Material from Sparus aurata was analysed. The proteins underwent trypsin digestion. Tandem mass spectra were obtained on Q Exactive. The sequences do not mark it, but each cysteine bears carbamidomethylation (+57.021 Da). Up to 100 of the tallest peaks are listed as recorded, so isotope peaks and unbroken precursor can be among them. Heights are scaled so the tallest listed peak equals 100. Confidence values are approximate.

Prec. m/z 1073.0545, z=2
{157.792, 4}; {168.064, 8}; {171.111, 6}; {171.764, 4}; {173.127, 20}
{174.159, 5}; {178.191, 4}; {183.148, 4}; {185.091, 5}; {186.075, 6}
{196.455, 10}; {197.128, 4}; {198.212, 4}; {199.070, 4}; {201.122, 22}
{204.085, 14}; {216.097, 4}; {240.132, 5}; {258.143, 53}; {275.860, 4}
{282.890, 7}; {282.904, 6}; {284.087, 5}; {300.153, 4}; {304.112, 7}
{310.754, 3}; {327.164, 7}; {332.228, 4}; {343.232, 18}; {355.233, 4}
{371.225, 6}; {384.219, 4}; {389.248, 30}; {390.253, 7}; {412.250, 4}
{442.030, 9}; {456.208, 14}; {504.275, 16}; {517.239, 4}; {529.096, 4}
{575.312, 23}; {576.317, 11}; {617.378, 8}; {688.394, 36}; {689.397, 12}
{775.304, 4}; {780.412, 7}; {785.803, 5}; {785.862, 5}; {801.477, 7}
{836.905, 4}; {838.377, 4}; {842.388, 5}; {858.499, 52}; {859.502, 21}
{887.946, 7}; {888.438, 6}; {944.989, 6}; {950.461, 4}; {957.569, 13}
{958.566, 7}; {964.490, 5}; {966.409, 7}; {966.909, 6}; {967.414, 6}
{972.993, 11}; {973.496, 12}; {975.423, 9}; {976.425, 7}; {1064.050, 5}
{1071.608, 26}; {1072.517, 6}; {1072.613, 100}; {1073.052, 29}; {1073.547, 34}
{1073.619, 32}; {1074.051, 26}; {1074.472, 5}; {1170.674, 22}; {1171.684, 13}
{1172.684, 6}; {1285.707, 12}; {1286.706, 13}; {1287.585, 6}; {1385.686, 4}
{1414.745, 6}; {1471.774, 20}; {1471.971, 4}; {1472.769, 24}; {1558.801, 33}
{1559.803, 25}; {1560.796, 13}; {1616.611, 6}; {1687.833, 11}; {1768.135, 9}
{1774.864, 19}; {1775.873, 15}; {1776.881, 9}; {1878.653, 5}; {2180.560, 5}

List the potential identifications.
SLGLSESGEDVNVGILADGGKK 99%

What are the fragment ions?
internal-LG = 171.11 | a2 = 173.13 | b2 = 201.12 | b3-H2O = 240.13 | b3 = 258.14 | internal-LAD = 300.15 | internal-SES = 304.11 | y3 = 332.23 | a4 = 343.23 | internal-GILA = 355.23 | b4 = 371.23 | internal-NVGI = 384.22 | y4 = 389.25 | y4 M+1 = 390.25 | y5 = 504.28 | y6 = 575.31 | y6 M+1 = 576.32 | y7 = 688.39 | y7 M+1 = 689.40 | y8 = 801.48 | b9-H2O = 842.39 | y9 = 858.50 | y9 M+1 = 859.50 | y18^2 = 887.95 | y10 = 957.57 | y10 M+1 = 958.57 | y20-NH3^2 = 964.49 | y20^2 = 972.99 | y20^2 M+1 = 973.50 | b10 = 975.42 | b10 M+1 = 976.43 | p-H2O^2 = 1064.05 | p^2 = 1073.05 | p^2 M+1 = 1073.55 | p^2 M+2 = 1074.05 | y12 = 1170.67 | y12 M+1 = 1171.68 | y12 M+2 = 1172.68 | y13 = 1285.71 | y13 M+1 = 1286.71 | b13 = 1287.59 | y14 = 1414.75 | y15 = 1471.77 | y15 M+1 = 1472.77 | y16 = 1558.80 | y16 M+1 = 1559.80 | y16 M+2 = 1560.80 | y17 = 1687.83 | y18 = 1774.86 | y18 M+1 = 1775.87 | y18 M+2 = 1776.88

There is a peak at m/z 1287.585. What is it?
The identity of the m/z 1287.585 peak is b13: the first 13 residues (SLGLSESGEDVNV), charge 1+.

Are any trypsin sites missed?
1 skipped, after K21.